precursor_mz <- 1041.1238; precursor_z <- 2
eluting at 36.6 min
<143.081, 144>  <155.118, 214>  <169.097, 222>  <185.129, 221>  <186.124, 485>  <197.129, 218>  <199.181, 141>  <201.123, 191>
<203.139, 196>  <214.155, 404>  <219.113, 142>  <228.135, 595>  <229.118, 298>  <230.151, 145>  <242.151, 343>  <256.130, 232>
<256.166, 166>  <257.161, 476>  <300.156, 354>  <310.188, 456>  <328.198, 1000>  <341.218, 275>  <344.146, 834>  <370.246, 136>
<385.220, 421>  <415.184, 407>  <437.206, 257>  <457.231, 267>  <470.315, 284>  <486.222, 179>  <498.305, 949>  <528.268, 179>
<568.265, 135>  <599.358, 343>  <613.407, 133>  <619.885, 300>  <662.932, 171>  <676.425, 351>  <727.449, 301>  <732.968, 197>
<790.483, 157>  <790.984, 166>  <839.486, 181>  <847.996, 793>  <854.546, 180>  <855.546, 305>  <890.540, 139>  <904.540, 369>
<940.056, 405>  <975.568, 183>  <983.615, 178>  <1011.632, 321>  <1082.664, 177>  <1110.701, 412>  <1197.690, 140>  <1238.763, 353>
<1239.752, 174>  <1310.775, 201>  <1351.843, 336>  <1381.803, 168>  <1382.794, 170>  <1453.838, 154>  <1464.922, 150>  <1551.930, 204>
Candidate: AGKAGITKKGVVQILDDLAAL
Confidence: firm, 99%
Modifications: none
Molecular formula: C93H165N25O28
Calculated monoisotopic mass: 2080.2256 Da
Mass error: +3.6 ppm
Explained intensity: 77%
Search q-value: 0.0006
Source protein: Viral histone-like protein (hupB, A0A0K2GIF8)
Residues: 15-35
Assigned peaks: 143.081: int(AA) | 185.129: y2-18 | 186.124: int(GK) | 201.123: int(LD-28) | 203.139: y2 | 214.155: int(QI-28) | 228.135: int(VQ) | 229.118: int(LD) | 230.151: int(TK) | 242.151: int(QI) | 256.166: y3-18 | 257.161: b3 | 300.156: int(DLA) | 310.188: b4-18 | 328.198: b4 | 341.218: int(VQI) | 344.146: int(LDD) | 370.246: int(KAGI) | 385.220: b5 | 415.184: int(DDLA) | 457.231: int(ILDD) | 498.305: b6 | 599.358: b7 | 619.885: b13^2 | 676.425: b14^2 | 727.449: b8 | 732.968: b15^2 | 790.483: b16^2 | 790.984: b16^2 isotope | 839.486: b17-17^2 | 847.996: b17^2 | 855.546: b9 | 904.540: b18^2 | 940.056: b19^2 | 975.568: b20^2 | 1011.632: b11 | 1110.701: b12 | 1238.763: b13 | 1351.843: b14 | 1464.922: b15

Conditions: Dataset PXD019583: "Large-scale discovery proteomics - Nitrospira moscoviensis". Organism of origin: Nitrospira moscoviensis. Sample conditions: strain: M-1; genome: NZ_CP011801.1; material: cells; medium: NOB mineral salts medium with nitrite; setting: membrane bioreactor, steady state; extract: membrane protein fraction (DDM solubilised). The protease here was chymotrypsin. The mass spectrometer used for acquisition was Q Exactive.